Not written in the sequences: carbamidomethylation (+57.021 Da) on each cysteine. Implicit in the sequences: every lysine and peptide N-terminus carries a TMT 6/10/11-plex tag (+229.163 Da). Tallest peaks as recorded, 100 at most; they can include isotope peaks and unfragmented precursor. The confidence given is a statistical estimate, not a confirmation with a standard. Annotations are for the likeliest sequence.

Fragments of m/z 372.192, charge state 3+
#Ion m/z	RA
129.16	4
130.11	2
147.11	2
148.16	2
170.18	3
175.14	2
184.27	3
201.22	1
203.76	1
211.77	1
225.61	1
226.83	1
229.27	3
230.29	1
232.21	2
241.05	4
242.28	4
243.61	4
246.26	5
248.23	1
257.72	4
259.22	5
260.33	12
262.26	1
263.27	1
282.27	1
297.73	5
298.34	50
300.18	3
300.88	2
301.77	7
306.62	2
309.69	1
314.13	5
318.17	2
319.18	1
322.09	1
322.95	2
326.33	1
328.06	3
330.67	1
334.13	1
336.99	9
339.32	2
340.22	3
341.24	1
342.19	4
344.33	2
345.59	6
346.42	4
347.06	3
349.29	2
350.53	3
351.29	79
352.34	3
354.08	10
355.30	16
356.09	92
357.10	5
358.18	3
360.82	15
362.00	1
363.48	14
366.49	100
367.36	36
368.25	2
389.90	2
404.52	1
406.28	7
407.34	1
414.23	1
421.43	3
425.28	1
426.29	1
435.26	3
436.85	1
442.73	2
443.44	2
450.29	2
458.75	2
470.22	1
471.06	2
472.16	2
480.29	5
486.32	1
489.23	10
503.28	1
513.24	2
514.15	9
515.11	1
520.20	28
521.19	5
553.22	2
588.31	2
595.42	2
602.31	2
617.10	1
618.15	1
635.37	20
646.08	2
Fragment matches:
  246.26 y2
  406.28 y3
  520.20 y4
  635.37 y5
  318.17 y5^2
  595.42 b3
  298.34 b3^2
  355.30 b4^2
  435.26 b5^2
  366.49 parent-H2O^3
  407.34 y3 M+1
  521.19 y4 M+1
Likeliest peptide: HIN[Deamidated]NCAR
Match probability: 0.95
Could also be: none close
Theoretical neutral mass: 1113.5552 Da
Order not fixed by the main ion series: H1-I2, A6-R7

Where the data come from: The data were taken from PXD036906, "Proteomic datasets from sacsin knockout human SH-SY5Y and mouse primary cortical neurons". Species sampled: Mus musculus. Cleavage enzyme: trypsin. The spectra were recorded with CID fragmentation. MS2 resolution: low (0.5 m/z tolerance).